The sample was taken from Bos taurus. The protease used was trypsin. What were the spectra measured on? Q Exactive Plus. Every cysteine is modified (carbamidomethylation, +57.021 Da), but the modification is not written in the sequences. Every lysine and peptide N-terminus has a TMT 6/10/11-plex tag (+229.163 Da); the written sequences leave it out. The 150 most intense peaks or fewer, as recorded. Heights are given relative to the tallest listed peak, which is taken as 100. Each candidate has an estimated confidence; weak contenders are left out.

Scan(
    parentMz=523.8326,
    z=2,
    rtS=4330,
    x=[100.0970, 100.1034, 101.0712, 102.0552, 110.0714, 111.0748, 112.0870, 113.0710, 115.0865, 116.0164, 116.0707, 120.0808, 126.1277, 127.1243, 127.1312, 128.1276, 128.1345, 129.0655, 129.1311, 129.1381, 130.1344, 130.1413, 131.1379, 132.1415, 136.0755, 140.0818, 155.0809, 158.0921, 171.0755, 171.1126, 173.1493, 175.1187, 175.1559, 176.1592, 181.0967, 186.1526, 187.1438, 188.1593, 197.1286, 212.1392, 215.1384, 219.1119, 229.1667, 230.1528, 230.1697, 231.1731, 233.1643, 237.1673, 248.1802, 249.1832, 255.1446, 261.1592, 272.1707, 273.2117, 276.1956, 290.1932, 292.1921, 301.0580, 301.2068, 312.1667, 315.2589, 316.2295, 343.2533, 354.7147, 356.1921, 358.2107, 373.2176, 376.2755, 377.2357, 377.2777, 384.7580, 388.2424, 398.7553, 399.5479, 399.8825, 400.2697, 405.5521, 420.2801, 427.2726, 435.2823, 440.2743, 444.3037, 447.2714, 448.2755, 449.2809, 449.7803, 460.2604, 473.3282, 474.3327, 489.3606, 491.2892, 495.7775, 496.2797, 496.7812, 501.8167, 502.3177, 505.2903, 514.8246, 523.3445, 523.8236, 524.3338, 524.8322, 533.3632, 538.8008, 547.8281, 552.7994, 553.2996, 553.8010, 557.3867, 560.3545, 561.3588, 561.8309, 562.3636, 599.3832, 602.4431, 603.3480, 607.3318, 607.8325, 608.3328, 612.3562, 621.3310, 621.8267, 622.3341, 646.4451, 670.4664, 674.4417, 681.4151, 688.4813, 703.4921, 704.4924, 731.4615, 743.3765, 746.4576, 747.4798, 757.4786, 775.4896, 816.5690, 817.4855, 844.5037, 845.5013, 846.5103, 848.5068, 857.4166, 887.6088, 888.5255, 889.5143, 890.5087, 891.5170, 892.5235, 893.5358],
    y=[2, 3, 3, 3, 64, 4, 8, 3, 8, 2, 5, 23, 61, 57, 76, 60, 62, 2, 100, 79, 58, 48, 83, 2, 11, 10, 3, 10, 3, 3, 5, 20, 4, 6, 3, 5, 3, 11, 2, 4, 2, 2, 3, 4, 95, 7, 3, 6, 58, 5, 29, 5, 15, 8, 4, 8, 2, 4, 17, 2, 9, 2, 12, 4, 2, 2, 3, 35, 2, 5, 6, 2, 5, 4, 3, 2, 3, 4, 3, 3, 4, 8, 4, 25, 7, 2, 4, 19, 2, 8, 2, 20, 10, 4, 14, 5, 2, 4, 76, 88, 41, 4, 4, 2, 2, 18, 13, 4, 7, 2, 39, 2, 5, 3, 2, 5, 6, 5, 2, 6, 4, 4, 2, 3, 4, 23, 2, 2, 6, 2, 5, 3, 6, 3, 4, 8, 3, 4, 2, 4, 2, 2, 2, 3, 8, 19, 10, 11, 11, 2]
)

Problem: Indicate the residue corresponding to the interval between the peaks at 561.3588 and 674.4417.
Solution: The residue matching the gap of 113.0829 is leucine or isoleucine (L/I), residue mass 113.0841.

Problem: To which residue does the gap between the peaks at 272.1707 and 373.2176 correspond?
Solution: A residue mass of 101.0477, that of threonine (T), matches the observed gap of 101.0469.

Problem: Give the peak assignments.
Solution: 175.1187 = y(1); 272.1707 = y(2); 373.2176 = y(3); 599.3832 = y(5); 746.4576 = y(6); 301.2068 = b(1); 448.2755 = b(2); 561.3588 = b(3); 674.4417 = b(4); 775.4896 = b(5); 158.0921 = y(1)-NH3; 255.1446 = y(2)-NH3; 356.1921 = y(3)-NH3; 757.4786 = b(5)-H2O; 273.2117 = a(1); 420.2801 = a(2); 533.3632 = a(3); 646.4451 = a(4); 514.8246 = precursor-H2O(2+); 112.0870 = Imm-R-NH3; 120.0808 = Imm-F; 230.1697 = tag ion; 126.1277 = tag reporter; 127.1243 = tag reporter; 127.1312 = tag reporter; 128.1276 = tag reporter; 128.1345 = tag reporter; 129.1311 = tag reporter; 129.1381 = tag reporter; 130.1344 = tag reporter; 130.1413 = tag reporter; 131.1379 = tag reporter; 132.1415 = tag reporter 13C; 231.1731 = tag ion 13C; 449.2809 = b(2) 13C; 562.3636 = b(3) 13C

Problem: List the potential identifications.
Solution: AFLLTPR 99%

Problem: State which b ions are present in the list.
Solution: b1, b2, b3, b4 and b5.